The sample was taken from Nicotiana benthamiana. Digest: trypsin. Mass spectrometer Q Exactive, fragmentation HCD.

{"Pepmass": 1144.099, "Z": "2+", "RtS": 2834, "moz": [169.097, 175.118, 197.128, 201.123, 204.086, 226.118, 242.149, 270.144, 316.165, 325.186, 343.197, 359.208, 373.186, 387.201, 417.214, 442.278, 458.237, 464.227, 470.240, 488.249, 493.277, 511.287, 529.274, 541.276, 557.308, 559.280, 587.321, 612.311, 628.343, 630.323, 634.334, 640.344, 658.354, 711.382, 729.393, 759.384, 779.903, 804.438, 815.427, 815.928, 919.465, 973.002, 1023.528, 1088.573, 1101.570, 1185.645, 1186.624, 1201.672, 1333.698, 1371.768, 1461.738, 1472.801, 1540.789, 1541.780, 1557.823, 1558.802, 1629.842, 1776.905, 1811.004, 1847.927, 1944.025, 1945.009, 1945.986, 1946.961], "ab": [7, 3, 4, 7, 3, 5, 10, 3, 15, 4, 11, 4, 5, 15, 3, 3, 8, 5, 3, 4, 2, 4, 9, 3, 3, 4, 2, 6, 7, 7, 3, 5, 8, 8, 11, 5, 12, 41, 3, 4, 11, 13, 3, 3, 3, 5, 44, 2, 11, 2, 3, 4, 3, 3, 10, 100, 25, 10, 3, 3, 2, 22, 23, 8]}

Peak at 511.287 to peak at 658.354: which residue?
The separation is 147.067, consistent with phenylalanine (F) at residue mass 147.068.

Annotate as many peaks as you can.
- y1 +R, 175.118
- y4 +SMA, 464.227
- y6 +GI, 634.334
- y8 +GL, 804.438
- y9 +N(+0.98), 919.465
- y12 +PGL, 1186.624
- y13 +F, 1333.698
- y14 +Q, 1461.738
- y15 +P, 1558.802
- y15 2+, 779.903
- y16 +A, 1629.842
- y16 2+, 815.427
- y17 +F, 1776.905
- y18 +A, 1847.927
- y19 +P, 1945.009
- y19 2+, 973.002
- y20 2+ +T, 1023.528
- b3 +AAV, 242.149
- b4 +T, 343.197
- b6 +PA, 511.287
- b7 +F, 658.354
- b8 +A, 729.393
- b11 +PQF, 1101.570
- b16, 1540.789
- y15-NH3, 1541.780
- b4-H2O, 325.186
- b6-H2O, 493.277
- b7-H2O, 640.344
- b8-H2O, 711.382
- int(PA), 169.097
- int(VT), 201.123
- int(PQ), 226.118
- int(TPA), 270.144
- int(PAF), 316.165
- int(PQF), 373.186
- int(PAFA), 387.201
- int(TPAF), 417.214
- int(PQFP), 470.240
- int(PAFAPQ), 612.311
- y16 2+ isotope, 815.928

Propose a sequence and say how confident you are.
AAVTPAFAPQFPGLN(+0.98)GLGISMAR
Confidence: almost certain, 99%
Alternatives: n/a

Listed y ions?
y1, y4, y6, y8, y9, y12, y13, y14, y15, y16, y17, y18, y19 and y20.

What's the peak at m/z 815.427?
m/z 815.427: y16 2+, the last 16 residues (APQFPGLNGLGISMAR), charge 2+.

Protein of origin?
Germin-like protein (LOC104233238, A0A1U7WYB1, Nicotiana sylvestris), residues 67 to 89; the same sequence is also encoded elsewhere (other genes: 1).